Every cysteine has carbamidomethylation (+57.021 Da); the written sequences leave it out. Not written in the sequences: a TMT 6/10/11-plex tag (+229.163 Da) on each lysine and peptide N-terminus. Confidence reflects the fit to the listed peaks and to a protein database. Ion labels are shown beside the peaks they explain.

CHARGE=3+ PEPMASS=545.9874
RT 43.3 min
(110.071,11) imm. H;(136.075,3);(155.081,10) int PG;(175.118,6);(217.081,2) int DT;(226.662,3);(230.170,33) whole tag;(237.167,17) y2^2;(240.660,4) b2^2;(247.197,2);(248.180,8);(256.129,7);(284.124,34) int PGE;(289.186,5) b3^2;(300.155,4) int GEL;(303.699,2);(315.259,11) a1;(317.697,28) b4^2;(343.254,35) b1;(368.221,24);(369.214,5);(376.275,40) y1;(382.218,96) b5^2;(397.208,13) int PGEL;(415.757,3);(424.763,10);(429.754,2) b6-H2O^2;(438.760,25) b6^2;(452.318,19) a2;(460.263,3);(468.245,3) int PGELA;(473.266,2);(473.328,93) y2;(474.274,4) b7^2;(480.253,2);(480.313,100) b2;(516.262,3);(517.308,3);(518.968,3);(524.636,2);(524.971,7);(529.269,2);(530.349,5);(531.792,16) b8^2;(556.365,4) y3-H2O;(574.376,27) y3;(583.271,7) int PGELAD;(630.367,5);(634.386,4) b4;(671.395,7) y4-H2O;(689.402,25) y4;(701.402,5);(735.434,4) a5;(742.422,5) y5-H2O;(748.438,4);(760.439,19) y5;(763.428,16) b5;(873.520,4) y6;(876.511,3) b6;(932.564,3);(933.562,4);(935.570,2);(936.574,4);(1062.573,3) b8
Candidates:
- LHPGELADTPK (confidence 99%)
Backbone bonds with an ion: 10 of 10
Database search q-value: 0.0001
Residues whose order the peaks leave open: none

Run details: The study's record names Homo sapiens and Mus musculus. Enzyme used for proteolysis: trypsin. The method of fragmentation was HCD.